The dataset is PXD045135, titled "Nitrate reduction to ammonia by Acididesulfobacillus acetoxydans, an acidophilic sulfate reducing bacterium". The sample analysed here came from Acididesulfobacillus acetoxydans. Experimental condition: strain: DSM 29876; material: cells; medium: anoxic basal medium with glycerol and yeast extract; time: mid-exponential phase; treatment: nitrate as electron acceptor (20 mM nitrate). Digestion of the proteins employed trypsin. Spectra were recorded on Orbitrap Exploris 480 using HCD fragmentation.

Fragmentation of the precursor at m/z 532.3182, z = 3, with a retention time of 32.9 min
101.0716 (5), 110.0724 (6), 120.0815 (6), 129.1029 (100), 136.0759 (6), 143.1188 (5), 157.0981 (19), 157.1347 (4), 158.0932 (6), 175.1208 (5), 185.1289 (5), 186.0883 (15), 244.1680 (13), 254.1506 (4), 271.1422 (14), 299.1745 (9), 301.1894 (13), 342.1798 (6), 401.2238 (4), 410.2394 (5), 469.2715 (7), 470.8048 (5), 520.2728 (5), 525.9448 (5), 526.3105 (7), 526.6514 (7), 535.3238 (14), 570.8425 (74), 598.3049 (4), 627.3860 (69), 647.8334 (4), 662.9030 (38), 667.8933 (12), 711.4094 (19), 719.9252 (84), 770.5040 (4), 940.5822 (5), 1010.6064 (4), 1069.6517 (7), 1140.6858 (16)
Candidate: GVNALAEAVRVTLGPK
Posterior probability: 0.99
Elemental formula: C70H123N21O21
Monoisotopic mass: 1593.9202 Da
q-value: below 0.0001
Protein match: Chaperonin GroEL (groEL, A0A8S0XW11)
Protein's organism: Acididesulfobacillus acetoxydans
Ion assignments: 244.1680 [y2], 301.1894 [y3], 770.5040 [y7], 940.5822 [y9], 470.8048 [y9^2], 1069.6517 [y10], 535.3238 [y10^2], 1140.6858 [y11], 570.8425 [y11^2], 627.3860 [y12^2], 662.9030 [y13^2], 719.9252 [y14^2], 157.0981 [b2], 271.1422 [b3], 342.1798 [b4], 711.4094 [y14-NH3^2], 129.1029 [a2], 526.3105 [p-H2O^3], 526.6514 [p-NH3^3], 157.1347 [internal-AL-CO], 158.0932 [internal-NA-CO], 185.1289 [internal-AL], 186.0883 [internal-NA], 299.1745 [internal-NAL]